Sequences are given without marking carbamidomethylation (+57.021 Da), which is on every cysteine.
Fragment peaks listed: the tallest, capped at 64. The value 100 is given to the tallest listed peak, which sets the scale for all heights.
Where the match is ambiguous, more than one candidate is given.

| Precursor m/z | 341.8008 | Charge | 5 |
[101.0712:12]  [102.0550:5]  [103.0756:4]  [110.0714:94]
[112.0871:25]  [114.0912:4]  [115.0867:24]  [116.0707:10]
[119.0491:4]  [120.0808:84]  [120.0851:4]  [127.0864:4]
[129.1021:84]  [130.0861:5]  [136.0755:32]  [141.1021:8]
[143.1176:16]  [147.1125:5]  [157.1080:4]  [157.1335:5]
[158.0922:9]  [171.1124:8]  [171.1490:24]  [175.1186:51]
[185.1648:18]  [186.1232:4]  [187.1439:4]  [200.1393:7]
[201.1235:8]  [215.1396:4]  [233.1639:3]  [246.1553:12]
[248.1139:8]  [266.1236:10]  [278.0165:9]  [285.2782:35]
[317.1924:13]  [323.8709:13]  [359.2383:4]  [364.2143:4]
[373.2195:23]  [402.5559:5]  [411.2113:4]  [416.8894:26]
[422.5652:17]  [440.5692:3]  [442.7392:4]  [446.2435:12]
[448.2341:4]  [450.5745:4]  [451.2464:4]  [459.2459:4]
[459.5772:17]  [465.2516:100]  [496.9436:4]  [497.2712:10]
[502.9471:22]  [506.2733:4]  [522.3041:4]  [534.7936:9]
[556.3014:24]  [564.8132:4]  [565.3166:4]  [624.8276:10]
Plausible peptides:
1. VVLGAHNLSRREPTR | firm, 99%
Modifications: none; Monoisotopic mass: 1703.9543 Da; Error: +7.8 ppm; Share of listed intensity explained: 45%; Protein's organism: Homo sapiens; Order taken from the database: N7-L8, S9-E12, P13-T14
Fragment ions: 175.1186 = y1 | 373.2195 = y3 | 451.2464 = y7²⁺ | 564.8132 = y9²⁺ | 422.5652 = y10³⁺ | 446.2435 = y11³⁺ | 465.2516 = y12³⁺ | 502.9471 = y13³⁺ | 157.1080 = y1-H2O | 158.0922 = y1-NH3 | 442.7392 = y7-NH3²⁺ | 556.3014 = y9-NH3²⁺ | 624.8276 = y10-NH3²⁺ | 171.1490 = a2 | 266.1236 = internal GAH | 102.0550 = immonium E | 110.0714 = immonium H | 112.0871 = immonium R-NH3 | 565.3166 = y9²⁺ M+1

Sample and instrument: Sample origin: Homo sapiens. Sample conditions: method: Q Exactive, nanoUPLC C18, data-dependent MS/MS; material: archaeological dental calculus; extract: FASP tryptic peptides. Proteins were subjected to digestion with trypsin. These are HCD spectra.